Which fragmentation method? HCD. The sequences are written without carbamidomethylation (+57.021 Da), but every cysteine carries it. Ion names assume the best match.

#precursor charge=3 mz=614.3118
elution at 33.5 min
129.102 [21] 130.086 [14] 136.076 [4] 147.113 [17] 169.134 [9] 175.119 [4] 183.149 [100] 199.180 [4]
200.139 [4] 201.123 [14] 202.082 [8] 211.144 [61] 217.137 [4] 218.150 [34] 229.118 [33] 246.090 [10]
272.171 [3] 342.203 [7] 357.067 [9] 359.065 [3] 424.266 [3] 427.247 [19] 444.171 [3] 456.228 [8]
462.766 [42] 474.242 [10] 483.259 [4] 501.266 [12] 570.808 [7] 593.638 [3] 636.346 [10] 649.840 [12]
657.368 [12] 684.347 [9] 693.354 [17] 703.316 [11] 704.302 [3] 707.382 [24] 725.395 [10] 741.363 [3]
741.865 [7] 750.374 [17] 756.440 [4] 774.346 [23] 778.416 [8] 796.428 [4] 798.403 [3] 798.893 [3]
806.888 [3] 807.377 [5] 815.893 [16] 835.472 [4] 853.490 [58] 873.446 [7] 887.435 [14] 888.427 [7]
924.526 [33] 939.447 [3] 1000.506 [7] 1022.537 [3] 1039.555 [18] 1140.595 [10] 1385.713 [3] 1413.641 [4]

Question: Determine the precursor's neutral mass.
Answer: Applying (m/z − 1.00728) × 3 yields 1839.914 Da.

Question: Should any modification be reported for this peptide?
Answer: No, there is none to report.

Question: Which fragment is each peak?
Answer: 129.102: y1-H2O; 130.086: y1-NH3; 147.113: y1; 183.149: a2; 200.139: y2-H2O; 201.123: y2-NH3; 202.082: internal NS; 211.144: b2; 218.150: y2; 246.090: internal MN; 424.266: internal APVR; 427.247: y8++; 456.228: b4; 462.766: y9++; 483.259: y5-H2O; 501.266: y5; 570.808: y11++; 636.346: internal PVRPGE; 649.840: y13++; 657.368: y6; 684.347: y14-H2O++; 693.354: y14++; 741.363: y15-H2O++; 741.865: y15-NH3++; 750.374: y15++; 756.440: y7; 806.888: y16-H2O++; 807.377: y16-NH3++; 815.893: y16++; 835.472: y8-H2O; 853.490: y8; 924.526: y9; 1039.555: y10; 1140.595: y11; 1385.713: y14

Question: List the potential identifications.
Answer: PLMNSGTTDAPVRPGEAK
Reliability: confident

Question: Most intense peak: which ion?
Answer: m/z 183.149 = a2; the first 2 residues (PL), charge 1+, minus CO.

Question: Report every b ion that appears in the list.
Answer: b2 and b4.